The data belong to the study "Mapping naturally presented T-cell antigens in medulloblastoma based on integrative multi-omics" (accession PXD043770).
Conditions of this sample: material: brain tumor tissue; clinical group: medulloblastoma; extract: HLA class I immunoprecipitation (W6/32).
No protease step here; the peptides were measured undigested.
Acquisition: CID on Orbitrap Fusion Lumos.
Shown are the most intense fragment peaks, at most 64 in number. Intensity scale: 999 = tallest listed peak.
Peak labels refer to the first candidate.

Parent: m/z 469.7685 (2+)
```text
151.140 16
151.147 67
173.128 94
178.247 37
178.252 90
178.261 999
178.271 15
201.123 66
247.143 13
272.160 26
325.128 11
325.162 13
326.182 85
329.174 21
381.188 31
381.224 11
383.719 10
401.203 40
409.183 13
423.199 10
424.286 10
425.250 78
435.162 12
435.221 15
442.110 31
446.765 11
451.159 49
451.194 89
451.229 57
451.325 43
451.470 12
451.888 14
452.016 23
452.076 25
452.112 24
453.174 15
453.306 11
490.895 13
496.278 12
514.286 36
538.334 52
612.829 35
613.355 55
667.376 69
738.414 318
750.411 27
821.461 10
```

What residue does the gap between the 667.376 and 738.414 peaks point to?
The gap amounts to 71.038; the matching residue is alanine (A) at residue mass 71.037.

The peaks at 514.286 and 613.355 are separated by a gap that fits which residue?
Between the peaks lies a gap of 99.069, matching valine (V), for which the residue mass is 99.068.

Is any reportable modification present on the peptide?
No, none to report.

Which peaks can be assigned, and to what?
738.414 [y7], 173.128 [a2], 326.182 [y3], 425.250 [y4], 667.376 [y6], 201.123 [b2], 613.355 [b6], 538.334 [y5], 401.203 [b4], 514.286 [b5], 750.411 [b7], 272.160 [b3], 496.278 [b5-H2O]

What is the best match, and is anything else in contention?
SLAELVHAV
Match confidence: 99%

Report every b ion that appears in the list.
b2, b3, b4, b5, b6 and b7.

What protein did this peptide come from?
Sestrin-1 (SESN1, Q9Y6P5), residues 195 to 203.

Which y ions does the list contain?
y3, y4, y5, y6 and y7.